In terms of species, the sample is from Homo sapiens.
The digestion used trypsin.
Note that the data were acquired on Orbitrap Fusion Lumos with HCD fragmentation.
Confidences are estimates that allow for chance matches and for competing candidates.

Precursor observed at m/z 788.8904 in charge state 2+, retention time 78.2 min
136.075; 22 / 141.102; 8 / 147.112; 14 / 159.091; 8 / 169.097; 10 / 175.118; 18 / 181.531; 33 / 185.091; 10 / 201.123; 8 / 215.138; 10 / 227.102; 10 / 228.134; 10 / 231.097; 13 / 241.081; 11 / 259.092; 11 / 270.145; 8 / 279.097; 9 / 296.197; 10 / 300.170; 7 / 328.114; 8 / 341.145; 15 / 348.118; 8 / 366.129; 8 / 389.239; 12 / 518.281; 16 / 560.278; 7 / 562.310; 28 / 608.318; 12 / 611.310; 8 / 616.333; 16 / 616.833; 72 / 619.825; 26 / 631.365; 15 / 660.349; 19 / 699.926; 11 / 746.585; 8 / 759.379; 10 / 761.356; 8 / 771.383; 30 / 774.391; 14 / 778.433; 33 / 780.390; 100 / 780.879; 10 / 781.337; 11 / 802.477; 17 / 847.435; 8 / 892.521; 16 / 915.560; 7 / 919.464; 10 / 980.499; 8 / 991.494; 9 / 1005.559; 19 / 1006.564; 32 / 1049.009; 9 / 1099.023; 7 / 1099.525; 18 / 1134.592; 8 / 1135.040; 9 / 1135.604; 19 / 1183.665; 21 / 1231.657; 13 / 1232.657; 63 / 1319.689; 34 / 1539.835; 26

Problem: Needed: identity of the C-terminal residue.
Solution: That is lysine (K).

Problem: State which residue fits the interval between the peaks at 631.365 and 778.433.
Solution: Measured gap 147.068 versus residue mass 147.068: a match to phenylalanine (F).

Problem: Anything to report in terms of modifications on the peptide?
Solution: None.

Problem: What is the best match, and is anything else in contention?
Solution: EESPENLFLELEK
Estimated confidence: secure
Also possible: nothing close

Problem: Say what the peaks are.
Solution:
147.11 y(1)
231.10 a(2)
241.08 b(2)-18
259.09 b(2)
328.11 b(3)-18
341.15 int. PEN
389.24 y(3)
518.28 y(4)
616.33 y(10)^2+
631.37 y(5)
778.43 y(6)
781.34 b(7)-18
1005.56 y(8)
1134.59 y(9)
1231.66 y(10)

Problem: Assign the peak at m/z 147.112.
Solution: m/z 147.112 is identified as y(1), representing the last residue (K), charge 1+.

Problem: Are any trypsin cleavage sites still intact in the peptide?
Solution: No missed cleavages.